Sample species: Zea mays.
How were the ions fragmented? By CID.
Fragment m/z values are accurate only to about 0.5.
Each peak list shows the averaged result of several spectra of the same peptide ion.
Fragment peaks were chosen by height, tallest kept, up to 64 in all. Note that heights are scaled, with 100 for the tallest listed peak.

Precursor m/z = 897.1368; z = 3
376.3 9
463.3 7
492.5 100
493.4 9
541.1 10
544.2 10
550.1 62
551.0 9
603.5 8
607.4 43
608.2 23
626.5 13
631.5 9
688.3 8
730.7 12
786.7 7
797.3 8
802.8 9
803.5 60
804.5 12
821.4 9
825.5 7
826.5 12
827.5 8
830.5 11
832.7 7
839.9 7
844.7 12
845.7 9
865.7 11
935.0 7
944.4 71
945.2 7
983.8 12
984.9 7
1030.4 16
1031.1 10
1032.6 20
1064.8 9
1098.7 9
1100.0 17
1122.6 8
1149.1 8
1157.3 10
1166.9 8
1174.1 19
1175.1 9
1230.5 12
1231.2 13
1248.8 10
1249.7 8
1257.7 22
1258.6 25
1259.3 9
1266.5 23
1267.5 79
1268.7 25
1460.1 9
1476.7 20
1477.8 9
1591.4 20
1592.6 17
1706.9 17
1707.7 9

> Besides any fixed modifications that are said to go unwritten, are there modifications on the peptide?
Yes. What should be reported: a TMT 6/10/11-plex tag on the N-terminus, a TMT 6/10/11-plex tag on K15 and a TMT 6/10/11-plex tag on K18.

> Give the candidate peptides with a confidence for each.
{"(+229.16)-LSNSGDLNSLMDDDK(+229.16)YSK(+229.16)": "confident, 99%"}

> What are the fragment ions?
- 376.3: y1
- 463.3: y2
- 492.5: y4²⁺
- 544.2: b3
- 550.1: y5²⁺ or b9-H2O²⁺
- 603.5: a4
- 626.5: y3
- 631.5: b4
- 688.3: b5
- 803.5: b6
- 804.5: b6 M+1
- 830.5: y10²⁺
- 935.0: y12-H2O²⁺
- 944.4: y12²⁺
- 983.8: y4
- 984.9: y4 M+1
- 1030.4: y14²⁺ or b8
- 1032.6: b15²⁺
- 1098.7: y5
- 1174.1: y17²⁺
- 1230.5: b10
- 1476.7: b12
- 1477.8: b12 M+1
- 1706.9: b14
- 1707.7: b14 M+1

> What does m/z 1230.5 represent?
m/z 1230.5: b10, the first 10 residues (LSNSGDLNSL), charge 1+.

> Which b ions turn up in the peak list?
b3, b4, b5, b6, b10, b12, b14 and b15.

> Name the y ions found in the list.
y1, y2, y3, y4, y5, y10, y12 and y17.